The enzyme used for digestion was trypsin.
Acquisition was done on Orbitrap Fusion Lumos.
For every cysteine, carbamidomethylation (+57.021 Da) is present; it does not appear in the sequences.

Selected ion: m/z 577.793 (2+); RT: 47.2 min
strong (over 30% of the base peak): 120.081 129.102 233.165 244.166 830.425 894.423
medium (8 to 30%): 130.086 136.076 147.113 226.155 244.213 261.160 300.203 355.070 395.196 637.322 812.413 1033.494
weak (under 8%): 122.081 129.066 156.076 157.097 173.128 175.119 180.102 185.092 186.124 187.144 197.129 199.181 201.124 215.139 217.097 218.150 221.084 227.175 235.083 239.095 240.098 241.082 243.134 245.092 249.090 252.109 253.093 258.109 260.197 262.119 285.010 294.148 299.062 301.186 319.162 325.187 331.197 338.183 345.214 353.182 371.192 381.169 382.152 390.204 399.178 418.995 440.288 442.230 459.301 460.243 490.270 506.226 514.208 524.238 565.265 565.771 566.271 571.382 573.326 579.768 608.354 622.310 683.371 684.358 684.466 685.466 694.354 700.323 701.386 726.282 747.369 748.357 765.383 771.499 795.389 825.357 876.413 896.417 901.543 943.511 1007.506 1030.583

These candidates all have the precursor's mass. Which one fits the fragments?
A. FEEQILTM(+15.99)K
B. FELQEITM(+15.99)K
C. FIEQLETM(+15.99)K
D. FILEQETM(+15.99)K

Candidate C. Matched b and y ions stand at 4 for A, 8 for B, 11 for C and 7 for D.

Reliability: 99%
Labelled peaks: y1 147.113, y2 294.148, y3 395.196, y4 524.238, y5 637.322, y5++ 319.162, y6 765.383, y7 894.423, y8 1007.506, b2 261.160, b3 390.204, y1-H2O 129.102, y1-NH3 130.086, y3-CH4SO 331.197, y4-CH4SO 460.243, y4-H2O 506.226, y5-CH4SO 573.326, y6-CH4SO 701.386, y6-H2O 747.369, y6-NH3 748.357, y7-CH4SO 830.425, y7-H2O 876.413, y8-CH4SO 943.511, a2 233.165, internal IE-CO 215.139, internal EQ-H2O 240.098, internal IE 243.134, internal TM(+15.99) 249.090, internal EQ 258.109, internal IEQ-H2O 353.182, internal IEQ 371.192, Imm-F 120.081